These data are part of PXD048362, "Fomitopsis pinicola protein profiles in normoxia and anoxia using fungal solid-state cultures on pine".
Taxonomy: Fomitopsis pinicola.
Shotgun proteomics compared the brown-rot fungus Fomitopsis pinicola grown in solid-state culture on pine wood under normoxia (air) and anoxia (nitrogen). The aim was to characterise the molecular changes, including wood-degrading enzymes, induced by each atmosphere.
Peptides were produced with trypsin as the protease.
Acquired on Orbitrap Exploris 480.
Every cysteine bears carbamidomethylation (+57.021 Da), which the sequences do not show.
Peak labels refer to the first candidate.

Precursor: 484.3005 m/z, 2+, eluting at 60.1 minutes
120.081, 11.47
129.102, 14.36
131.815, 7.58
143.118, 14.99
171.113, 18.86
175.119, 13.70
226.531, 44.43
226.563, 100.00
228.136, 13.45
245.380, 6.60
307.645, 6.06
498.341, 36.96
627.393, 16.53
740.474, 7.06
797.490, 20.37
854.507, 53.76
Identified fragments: 143.118 (a2) | 171.113 (b2) | 175.119 (y1) | 228.136 (b3) | 498.341 (y4) | 627.393 (y5) | 740.474 (y6) | 797.490 (y7) | 854.507 (y8)
Putative peptide: LGGLEPLIR
How sure: confident, 99%
Alternative assignments: none close
Chemical formula: C44H78N12O12 | Monoisotopic mass: 966.5862 Da | Mass error: +0.2 ppm | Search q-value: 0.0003 | Observed mass: 966.586 Da | Residues the ladder does not order: P6-I8